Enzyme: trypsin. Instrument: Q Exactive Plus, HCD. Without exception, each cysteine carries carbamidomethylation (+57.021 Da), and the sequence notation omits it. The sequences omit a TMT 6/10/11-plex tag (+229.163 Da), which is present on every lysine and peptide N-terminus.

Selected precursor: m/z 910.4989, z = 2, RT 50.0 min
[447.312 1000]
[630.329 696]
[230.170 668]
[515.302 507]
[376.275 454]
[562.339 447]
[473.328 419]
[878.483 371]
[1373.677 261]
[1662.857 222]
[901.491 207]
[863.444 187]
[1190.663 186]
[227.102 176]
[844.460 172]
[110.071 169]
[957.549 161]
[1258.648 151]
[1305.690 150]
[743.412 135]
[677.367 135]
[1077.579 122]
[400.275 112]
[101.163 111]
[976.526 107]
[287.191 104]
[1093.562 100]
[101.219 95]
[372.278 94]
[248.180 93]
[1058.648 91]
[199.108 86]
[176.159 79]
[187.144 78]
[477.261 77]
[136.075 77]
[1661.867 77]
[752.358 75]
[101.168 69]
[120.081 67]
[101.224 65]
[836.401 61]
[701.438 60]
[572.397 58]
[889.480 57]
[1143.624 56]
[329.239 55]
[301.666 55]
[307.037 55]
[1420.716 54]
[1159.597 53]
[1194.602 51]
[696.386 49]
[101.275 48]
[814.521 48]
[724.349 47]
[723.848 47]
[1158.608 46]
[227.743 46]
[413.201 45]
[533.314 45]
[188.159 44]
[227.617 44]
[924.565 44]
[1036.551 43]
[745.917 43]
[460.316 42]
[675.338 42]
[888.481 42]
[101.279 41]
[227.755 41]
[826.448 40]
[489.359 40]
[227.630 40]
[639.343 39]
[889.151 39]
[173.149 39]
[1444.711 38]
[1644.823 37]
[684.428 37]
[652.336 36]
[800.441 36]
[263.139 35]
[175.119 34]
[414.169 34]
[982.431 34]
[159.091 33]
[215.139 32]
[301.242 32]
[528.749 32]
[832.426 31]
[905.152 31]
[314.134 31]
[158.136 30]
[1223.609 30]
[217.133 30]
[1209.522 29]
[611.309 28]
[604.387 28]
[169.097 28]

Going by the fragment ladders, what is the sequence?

Precursor m/z 910.4989, charge 2+, neutral mass 1818.983 Da.

We read the y series from the C-terminus, starting from water plus a proton (19.018):
y1 376.275: +357.257 = K(+229.16)
y2 447.312: +71.037 = A
y3 562.339: +115.027 = D
y4 677.367: +115.028 = D
y5 863.444: +186.077 = W
y6 976.526: +113.082 = L/I
y7 1077.579: +101.053 = T
y8 1190.663: +113.084 = L/I
y9 1305.690: +115.027 = D
y10 1420.716: +115.026 = D
From: last y ion; to: whole peptide (MH+); difference: 399.27 = maybe A + V, or G + L/I, after taking off the terminal +229.16; order not shown

Reading from the N-terminal end, the b series starts at a proton (1.007):
b1 287.191: +286.184 = G with the terminal +229.16
b2 400.275: +113.084 = L/I
b3 515.302: +115.027 = D
b4 630.329: +115.027 = D
b5 743.412: +113.083 = L/I
b6 844.460: +101.048 = T
b7 957.549: +113.089 = L/I
b8 1143.624: +186.075 = W
b9 1258.648: +115.024 = D
b10 1373.677: +115.029 = D
b11 1444.711: +71.034 = A
Mass difference, last b ion to MH+ minus H2O: 357.27 = K(+229.16)

Peptide: GIDDLTLWDDAK | calculated mass: 1818.977 Da. The ladders do not distinguish L from I.

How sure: 99%
Ion assignments:
- 159.091: imm W
- 187.144: internal LT-CO
- 215.139: internal LT
- 230.170: whole tag
- 287.191: b1+
- 372.278: a2+
- 376.275: y1+
- 400.275: b2+
- 447.312: y2+
- 515.302: b3+
- 562.339: y3+
- 630.329: b4+
- 677.367: y4+
- 743.412: b5+
- 826.448: b6-H2O+
- 844.460: b6+
- 863.444: y5+
- 901.491: precursor-H2O++
- 957.549: b7+
- 976.526: y6+
- 1077.579: y7+
- 1143.624: b8+
- 1190.663: y8+
- 1258.648: b9+
- 1305.690: y9+
- 1373.677: b10+
- 1420.716: y10+
- 1444.711: b11+